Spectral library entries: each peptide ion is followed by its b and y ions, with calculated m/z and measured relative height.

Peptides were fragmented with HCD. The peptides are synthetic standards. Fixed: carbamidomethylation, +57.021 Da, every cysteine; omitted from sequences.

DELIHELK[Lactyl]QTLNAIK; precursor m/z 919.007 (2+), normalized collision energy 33
147.113 35 y1
245.077 100 b2
260.197 28 y2
331.234 17 y3
358.161 83 b3
445.277 34 y4
471.245 8 b4
525.777 10 b8^2
558.361 13 y5
589.806 5 b9^2
608.304 37 b5
640.330 19 b10^2
659.409 20 y6
683.888 56 y11^2
737.346 51 b6
740.430 7 y12^2
753.894 2 b12^2
787.467 17 y7
789.412 28 b13^2
796.972 5 y13^2
850.430 33 b7
861.493 3 y14^2
987.583 30 y8
1050.547 41 b8
1100.667 37 y9
1178.605 25 b9
1229.710 46 y10
1279.653 13 b10
1366.769 57 y11
1392.737 7 b11
1479.853 7 y12
1506.780 10 b12
1577.817 15 b13
1690.901 5 b14

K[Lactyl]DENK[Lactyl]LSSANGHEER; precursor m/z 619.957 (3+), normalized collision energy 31
175.119 100 y1
280.122 1 b4^2
285.635 6 y4^2
304.162 50 y2
314.146 10 y5^2
316.150 38 b2
371.167 14 y6^2
380.180 15 b5^2
406.686 3 y7^2
433.204 15 y3
436.722 3 b6^2
445.193 31 b3
450.202 13 y8^2
480.238 2 b7^2
493.718 18 y9^2
550.260 13 y10^2
559.236 31 b4
616.294 1 b10^2
627.284 29 y5
644.804 1 b11^2
707.339 13 y12^2
741.327 32 y6
759.352 23 b5
771.861 9 y13^2
777.855 1 b13^2
812.365 16 y7
829.374 10 y14^2
842.376 1 b14^2
872.436 5 b6
899.397 35 y8
959.468 2 b7
986.429 59 y9
1046.500 3 b8
1099.513 8 y10
1288.602 1 b11
1299.629 2 y11

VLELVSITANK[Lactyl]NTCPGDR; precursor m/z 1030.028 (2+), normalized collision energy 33
175.119 38 y1
213.160 67 b2
342.202 100 b3
444.220 71 y4
455.286 49 b4
554.355 15 b5
641.387 6 b6

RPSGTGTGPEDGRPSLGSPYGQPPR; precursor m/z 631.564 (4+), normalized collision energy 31
175.119 26 y1
185.116 14 y3^2
254.161 3 b2
272.172 14 y2
341.193 2 b3
357.680 5 b8^2
359.188 1 y6^2
369.224 57 y3
398.215 12 b4
407.714 79 y7^2
470.728 7 b10^2
497.283 6 y4
499.262 12 b5
528.241 5 b11^2
541.601 5 b17^3
554.305 88 y5
556.284 16 b6
603.967 17 y17^3
634.803 2 b13^2
657.317 17 b20^3
657.331 17 b7
706.376 2 y13^2
709.347 1 y21^3
714.353 74 b8
717.368 36 y6
719.010 7 b22^3
734.886 6 y14^2
783.387 10 b16^2
792.400 18 y15^2
811.898 25 b17^2
814.421 38 y7
855.414 100 b18^2
856.921 3 y16^2
903.940 4 b19^2
905.448 21 y17^2
933.958 2 y18^2
940.448 2 b10
958.474 8 y9
1013.982 4 b21^2
1071.558 4 y10

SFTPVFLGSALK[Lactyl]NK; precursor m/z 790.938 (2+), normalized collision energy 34
147.113 11 y1
235.108 64 b2
261.156 27 y2
336.155 21 b3
433.208 2 b4
461.272 44 y3
574.356 16 y4
623.364 7 y11^2
645.393 15 y5
732.425 20 y6
789.446 100 y7
902.531 49 y8
936.483 2 b9
1049.599 80 y9
1148.667 17 y10
1245.720 46 y11
1346.768 3 y12